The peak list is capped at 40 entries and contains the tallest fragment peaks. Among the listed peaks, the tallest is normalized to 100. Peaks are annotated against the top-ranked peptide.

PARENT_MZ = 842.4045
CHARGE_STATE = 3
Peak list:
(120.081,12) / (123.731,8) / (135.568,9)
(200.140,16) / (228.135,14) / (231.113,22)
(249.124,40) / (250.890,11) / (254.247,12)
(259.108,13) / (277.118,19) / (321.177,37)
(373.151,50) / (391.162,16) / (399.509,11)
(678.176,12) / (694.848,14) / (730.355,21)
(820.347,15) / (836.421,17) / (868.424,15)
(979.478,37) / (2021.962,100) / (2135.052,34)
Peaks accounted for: {"y3 +SSK": 321.18, "y12^2": 694.85, "y15^2 +SIM(+15.99)": 868.42, "y18 +GTQ": 2021.96, "y19 +L": 2135.05, "b2 +EF": 277.12, "b3 +N": 391.16, "y15-CH4SO^2": 836.42, "b2-H2O": 259.11, "b3-H2O": 373.15, "a2": 249.12, "int NL-CO": 200.14, "int NL": 228.14, "imm F": 120.08}
Possible peptides:
1) EFNLGTQSIM(+15.99)GPWVRDEEVSSK 0.90
Calculated monoisotopic mass: 2524.1904 Da; Precursor mass error: +0.5 ppm; Matched intensity: 71%; Backbone bonds with an ion: 6 of 21; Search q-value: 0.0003; Species: Trichoplusia ni; Order not fixed by the main ion series: E1-F2, G5-Q7, S8-M10, G11-V19, S20-K22

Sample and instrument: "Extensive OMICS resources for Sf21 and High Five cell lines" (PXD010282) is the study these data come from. The study covers Spodoptera frugiperda and Trichoplusia ni. Sample conditions: strain: High Five; material: cells; extract: tryptic peptides, high pH reversed-phase prefractionated; method: MaxQuant Andromeda peak list, HCD FTMS. enzyme=trypsin. Fragments with a clear isotope pattern were recalculated as singly charged ions.